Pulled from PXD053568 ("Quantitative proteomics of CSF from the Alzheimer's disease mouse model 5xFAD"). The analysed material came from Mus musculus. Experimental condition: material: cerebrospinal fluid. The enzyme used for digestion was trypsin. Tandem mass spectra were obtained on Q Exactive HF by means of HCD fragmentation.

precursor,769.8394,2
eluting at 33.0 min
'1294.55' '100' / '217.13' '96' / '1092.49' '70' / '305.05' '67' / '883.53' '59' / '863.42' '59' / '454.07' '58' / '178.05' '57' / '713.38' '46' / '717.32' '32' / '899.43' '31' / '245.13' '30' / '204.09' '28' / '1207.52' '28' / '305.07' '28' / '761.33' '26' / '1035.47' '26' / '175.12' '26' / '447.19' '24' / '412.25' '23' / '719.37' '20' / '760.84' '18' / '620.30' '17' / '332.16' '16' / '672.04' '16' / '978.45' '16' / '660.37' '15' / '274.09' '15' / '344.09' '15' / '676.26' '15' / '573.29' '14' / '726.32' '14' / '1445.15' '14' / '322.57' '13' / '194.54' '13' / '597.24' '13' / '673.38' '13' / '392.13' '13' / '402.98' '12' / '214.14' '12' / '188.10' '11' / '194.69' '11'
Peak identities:
- 175.12: y(1) +R
- 719.37: y(6)
- 863.42: y(8) +GS
- 978.45: y(9) +D
- 1035.47: y(10) +G
- 1092.49: y(11) +G
- 1207.52: y(12) +D
- 1294.55: y(13) +S
- 245.13: b(2) +PF
- 332.16: b(3) +S
- 447.19: b(4) +D
- 676.26: b(7) +GGD
- 217.13: a(2)
- 760.84: prec-H2O++
- 761.33: prec-H2O++ 13C
Candidates:
1. PFSDGGDGSSSEQIR: 0.99
Modified residues: none | Formula: C62H95N19O27 | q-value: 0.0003 | Organism: Mus musculus | Observed mass: 1537.664 Da | Stretches of unproven order: P1-F2, G8-S9, S10-I14